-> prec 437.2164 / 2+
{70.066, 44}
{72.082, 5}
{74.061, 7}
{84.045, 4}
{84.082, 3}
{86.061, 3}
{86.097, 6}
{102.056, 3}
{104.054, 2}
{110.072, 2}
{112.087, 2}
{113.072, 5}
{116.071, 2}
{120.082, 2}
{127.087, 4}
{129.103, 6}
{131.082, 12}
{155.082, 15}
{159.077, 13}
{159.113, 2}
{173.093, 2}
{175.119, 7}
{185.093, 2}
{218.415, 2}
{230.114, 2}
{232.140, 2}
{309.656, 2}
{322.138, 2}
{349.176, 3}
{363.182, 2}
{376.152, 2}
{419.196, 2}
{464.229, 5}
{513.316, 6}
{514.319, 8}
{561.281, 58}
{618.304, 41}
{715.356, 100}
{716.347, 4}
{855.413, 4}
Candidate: GTPGPTMGR (high)
Chemical formula: C35H60N12O12S
Theoretical neutral mass: 872.4174 Da
Intensity explained: 80%
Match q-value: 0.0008
Source protein: AT-rich interactive domain-containing protein 1B (ARID1B, Q8NFD5)
Position in protein: 587-595
Organism: Homo sapiens
Neutral mass: 872.418 Da
Order not fixed by the main ion series: G1-T2
Marked peaks:
y1 +R: 175.119
y2 +G: 232.140
y3 +M: 363.182
y4 +T: 464.229
y5 +P: 561.281
y6 +G: 618.304
y6^2: 309.656
y7 +P: 715.356
b2 +GT: 159.077
y7-18^2: 349.176
a2: 131.082
int PG-28: 127.087
int PG: 155.082
imm. P: 70.066
imm. T: 74.061
imm. M: 104.054
imm. R-17: 112.087

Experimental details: The sample material stems from Homo sapiens. Recorded for this sample: extract: MHC class I immunoprecipitated peptides. Peptides analyzed as is, no protease digest. Source instrument: orbitrap.